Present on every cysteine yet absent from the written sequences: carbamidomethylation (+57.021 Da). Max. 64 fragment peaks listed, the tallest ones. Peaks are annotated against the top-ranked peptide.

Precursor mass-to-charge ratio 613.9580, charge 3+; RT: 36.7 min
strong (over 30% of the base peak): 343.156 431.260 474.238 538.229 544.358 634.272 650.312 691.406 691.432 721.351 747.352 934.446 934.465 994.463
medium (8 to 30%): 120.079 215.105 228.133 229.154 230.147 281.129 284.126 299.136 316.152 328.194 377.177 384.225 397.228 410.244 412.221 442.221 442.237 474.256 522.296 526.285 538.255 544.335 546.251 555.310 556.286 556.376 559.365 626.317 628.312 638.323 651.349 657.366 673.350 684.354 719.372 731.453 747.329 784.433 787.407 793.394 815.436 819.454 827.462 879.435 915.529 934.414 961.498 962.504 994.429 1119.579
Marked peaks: 650.312: y5; 721.351: y6; 879.435: y8; 994.463: y9; 634.272: b6; 747.352: b7; 657.366: y6-CH4SO; 815.436: y8-CH4SO; 538.255: y10-H2O^2; 299.136: internal PSN; 412.221: internal PSNI; 626.317: internal PSNIVD; 120.079: immonium F
Likeliest peptide: MGFPSNIVDSAAENM[+15.9949]IK, probability 90%
Modifications: oxidation on M15; Calculated monoisotopic mass: 1838.8543 Da; Precursor error: -1.1 ppm; Matched intensity: 28%; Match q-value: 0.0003; Source protein: Succinate--CoA ligase [ADP-forming] subunit beta, mitochondrial (Sucla2, Q9Z2I9); Protein positions: 226-242; Species: Mus musculus; Measured neutral mass: 1838.852 Da

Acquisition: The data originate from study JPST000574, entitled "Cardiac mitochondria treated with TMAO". Sampled organism(s): Mus musculus. The sample: run type: fraction series; material: cardiac mitochondria; extract: SDS-PAGE in-gel tryptic digest. The proteins were cleaved with trypsin. The peptides were measured on TripleTOF 5600.